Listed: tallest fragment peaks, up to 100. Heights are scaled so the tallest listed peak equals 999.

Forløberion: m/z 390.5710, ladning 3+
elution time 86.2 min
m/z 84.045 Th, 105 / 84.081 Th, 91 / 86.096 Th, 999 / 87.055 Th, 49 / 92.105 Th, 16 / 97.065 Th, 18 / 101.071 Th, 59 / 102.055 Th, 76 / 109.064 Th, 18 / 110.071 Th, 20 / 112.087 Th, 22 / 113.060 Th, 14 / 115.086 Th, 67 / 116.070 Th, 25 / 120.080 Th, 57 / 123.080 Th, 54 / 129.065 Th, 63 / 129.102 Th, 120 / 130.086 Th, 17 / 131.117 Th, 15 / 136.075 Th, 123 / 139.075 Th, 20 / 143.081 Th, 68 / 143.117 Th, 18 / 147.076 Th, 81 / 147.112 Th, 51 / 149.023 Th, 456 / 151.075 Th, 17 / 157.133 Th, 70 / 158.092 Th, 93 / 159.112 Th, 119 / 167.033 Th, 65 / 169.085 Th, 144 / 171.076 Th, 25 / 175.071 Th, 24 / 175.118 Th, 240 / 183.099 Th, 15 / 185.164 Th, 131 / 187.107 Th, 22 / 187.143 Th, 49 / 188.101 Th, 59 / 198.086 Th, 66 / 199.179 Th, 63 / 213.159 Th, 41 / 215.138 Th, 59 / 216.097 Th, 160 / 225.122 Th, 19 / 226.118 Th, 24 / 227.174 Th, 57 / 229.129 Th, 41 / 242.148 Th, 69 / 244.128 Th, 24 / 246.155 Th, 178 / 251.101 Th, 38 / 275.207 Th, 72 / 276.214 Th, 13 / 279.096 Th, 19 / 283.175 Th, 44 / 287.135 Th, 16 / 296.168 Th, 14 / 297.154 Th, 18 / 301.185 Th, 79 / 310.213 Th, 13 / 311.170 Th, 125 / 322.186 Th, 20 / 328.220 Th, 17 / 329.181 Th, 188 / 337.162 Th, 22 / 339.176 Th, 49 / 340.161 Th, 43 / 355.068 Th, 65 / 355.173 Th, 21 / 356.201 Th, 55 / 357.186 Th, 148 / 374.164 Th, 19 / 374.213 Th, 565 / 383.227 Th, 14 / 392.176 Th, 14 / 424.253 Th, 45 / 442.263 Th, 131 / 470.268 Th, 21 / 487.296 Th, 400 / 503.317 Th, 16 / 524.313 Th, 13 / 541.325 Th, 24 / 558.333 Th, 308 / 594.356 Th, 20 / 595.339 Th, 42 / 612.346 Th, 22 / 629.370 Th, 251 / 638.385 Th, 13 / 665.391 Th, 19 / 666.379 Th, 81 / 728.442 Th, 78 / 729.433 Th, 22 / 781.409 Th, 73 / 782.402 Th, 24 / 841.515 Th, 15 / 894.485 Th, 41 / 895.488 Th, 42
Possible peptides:
#1 NTLLVAALQAR 0.99
Modifications: none | Calculated monoisotopic mass: 1168.6928 Da | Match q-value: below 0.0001 | Order not fixed by the main ion series: N1-T2
Annotation:
mz,ion
84.05,imm Q-NH3
86.10,imm L/I
87.06,a1
101.07,imm Q
112.09,imm R-NH3
115.09,int(AA-CO)
143.08,int(AA)
158.09,y1-NH3
175.12,y1
185.16,int(LV-CO)
187.14,int(TL-CO)
188.10,a2
198.09,b2-H2O
199.18,int(LL-CO)
213.16,int(LV)
215.14,int(TL)
216.10,b2
227.17,int(LL)
229.13,y2-NH3
242.15,int(LQ)
246.16,y2
301.19,a3
310.21,int(TLL-H2O)
311.17,b3-H2O
328.22,int(TLL)
329.18,b3
356.20,y3-H2O
357.19,y3-NH3
374.21,y3
424.25,b4-H2O
442.26,b4
470.27,y4-NH3
487.30,y4
558.33,y5
594.36,b6-H2O
595.34,b6-NH3
612.35,y6-NH3
629.37,y6
665.39,b7-H2O
666.38,b7-NH3
728.44,y7
841.52,y8

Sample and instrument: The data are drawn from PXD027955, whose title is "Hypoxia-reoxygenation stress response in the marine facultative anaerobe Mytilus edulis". Origin (species): Mytilus edulis. Recorded for this sample: material: digestive gland mitochondria; extract: phosphoprotein enrichment; treatment: normoxic control. Peptides were produced with trypsin as the protease. Spectra from Q Exactive.